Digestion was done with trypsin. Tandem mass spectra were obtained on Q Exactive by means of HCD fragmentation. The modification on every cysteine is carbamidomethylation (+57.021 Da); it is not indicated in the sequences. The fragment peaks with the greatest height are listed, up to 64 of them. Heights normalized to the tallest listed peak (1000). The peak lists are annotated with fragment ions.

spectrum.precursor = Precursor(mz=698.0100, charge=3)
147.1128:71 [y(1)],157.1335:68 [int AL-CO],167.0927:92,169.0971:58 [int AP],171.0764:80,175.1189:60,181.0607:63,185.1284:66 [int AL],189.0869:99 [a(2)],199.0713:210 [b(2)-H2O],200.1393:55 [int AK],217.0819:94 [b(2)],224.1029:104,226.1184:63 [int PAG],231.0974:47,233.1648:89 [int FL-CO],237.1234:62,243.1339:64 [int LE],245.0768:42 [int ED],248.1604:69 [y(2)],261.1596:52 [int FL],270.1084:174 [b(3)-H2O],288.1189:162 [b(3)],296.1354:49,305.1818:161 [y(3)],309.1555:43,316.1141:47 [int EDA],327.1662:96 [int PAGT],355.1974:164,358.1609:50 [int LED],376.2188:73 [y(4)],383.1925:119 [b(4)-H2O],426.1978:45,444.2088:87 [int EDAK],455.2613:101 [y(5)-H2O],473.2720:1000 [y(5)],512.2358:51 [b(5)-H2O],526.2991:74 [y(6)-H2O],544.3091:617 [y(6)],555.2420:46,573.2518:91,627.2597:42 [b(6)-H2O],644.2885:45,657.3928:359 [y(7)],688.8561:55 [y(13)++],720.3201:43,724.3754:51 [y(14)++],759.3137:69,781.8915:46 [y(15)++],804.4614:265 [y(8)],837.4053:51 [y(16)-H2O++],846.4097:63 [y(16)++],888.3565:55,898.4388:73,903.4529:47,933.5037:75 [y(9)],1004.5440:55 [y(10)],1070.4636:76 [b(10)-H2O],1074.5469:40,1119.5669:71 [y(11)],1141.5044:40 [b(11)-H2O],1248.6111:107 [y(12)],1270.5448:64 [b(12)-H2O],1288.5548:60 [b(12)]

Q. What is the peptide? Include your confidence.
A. {"ESALEDAKEDAEFLAPAGTK": "99%"}

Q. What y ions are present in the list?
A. y1, y2, y3, y4, y5, y6, y7, y8, y9, y10, y11, y12, y13, y14, y15 and y16.

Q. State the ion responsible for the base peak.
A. m/z 473.2720: y(5), the last 5 residues (PAGTK), charge 1+.

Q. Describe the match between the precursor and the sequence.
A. The theoretical m/z is 698.0075, which gives an error of +3.5 ppm.

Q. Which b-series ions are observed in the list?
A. b2, b3 and b12.